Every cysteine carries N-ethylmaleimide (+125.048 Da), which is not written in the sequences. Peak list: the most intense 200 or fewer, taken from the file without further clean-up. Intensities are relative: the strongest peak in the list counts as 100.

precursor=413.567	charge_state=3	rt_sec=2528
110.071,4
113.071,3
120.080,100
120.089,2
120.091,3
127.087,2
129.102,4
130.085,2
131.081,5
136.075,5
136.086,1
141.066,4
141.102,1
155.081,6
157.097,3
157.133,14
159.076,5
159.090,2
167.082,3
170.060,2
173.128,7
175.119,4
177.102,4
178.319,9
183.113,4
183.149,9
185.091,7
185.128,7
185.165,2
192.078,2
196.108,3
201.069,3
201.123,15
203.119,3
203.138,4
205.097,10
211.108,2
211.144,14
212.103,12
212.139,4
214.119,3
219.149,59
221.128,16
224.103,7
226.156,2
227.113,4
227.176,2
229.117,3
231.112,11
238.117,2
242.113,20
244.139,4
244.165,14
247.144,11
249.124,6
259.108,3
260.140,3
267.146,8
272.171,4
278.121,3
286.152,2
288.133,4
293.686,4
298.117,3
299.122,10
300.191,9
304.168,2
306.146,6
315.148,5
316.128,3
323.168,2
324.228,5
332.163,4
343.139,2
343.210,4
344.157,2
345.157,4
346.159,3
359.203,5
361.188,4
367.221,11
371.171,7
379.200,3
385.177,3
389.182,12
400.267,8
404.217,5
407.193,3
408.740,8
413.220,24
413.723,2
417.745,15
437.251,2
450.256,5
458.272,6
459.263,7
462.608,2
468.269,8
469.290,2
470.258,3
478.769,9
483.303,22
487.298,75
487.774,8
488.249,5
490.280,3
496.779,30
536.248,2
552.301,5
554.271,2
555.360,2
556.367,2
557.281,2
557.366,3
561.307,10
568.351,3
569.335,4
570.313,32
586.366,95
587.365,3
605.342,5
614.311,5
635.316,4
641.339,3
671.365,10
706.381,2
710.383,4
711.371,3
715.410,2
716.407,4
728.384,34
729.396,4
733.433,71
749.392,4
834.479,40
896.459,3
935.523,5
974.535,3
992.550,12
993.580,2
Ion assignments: 244.165 y2; 400.267 y3; 487.298 y4; 586.366 y5; 293.686 y5^2; 733.433 y6; 367.221 y6^2; 834.479 y7; 417.745 y7^2; 935.523 y8; 468.269 y8^2; 992.550 y9; 496.779 y9^2; 570.313 y10^2; 247.144 b2; 304.168 b3; 129.102 y1-H2O; 130.085 y1-NH3; 226.156 y2-H2O; 469.290 y4-H2O; 568.351 y5-H2O; 569.335 y5-NH3; 716.407 y6-NH3; 408.740 y7-H2O^2; 459.263 y8-H2O^2; 974.535 y9-H2O; 487.774 y9-H2O^2; 561.307 y10-H2O^2; 286.152 b3-H2O; 488.249 b5-H2O; 635.316 b6-H2O; 219.149 a2; 131.081 internal GT-CO; 141.066 internal GT-H2O; 159.076 internal GT; 177.102 internal FG-CO; 205.097 internal FG; 221.128 internal TF-CO; 231.112 internal TF-H2O; 244.139 internal SR; 249.124 internal TF; 288.133 internal FGT-H2O; 306.146 internal FGT; 343.210 internal VSR; 407.193 internal FGTT; 490.280 internal FVSR; 120.080 F immonium; 587.365 y5 13C
Peptide call: VFGTTFVSRPK - 99%
Mods: none
Elemental formula: C58H91N15O15
Theoretical neutral mass: 1237.6819 Da
Intensity explained: 60%
Bonds covered: 9 of 10
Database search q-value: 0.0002
Neutral mass: 1237.679 Da
Residues whose order the peaks leave open: P10-K11

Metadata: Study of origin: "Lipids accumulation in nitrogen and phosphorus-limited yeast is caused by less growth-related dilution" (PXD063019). The study's record names Yarrowia lipolytica and Rhodotorula toruloides. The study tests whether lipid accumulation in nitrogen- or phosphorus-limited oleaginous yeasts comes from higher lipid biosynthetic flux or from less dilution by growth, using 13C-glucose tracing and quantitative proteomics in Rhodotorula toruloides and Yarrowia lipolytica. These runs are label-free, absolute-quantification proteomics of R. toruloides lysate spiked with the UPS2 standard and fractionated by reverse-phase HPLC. Sample details: strain: IFO0880; material: cells; method: label-free data-dependent acquisition, Orbitrap Fusion Lumos. Digestion enzyme: trypsin. Method used for fragmentation: HCD.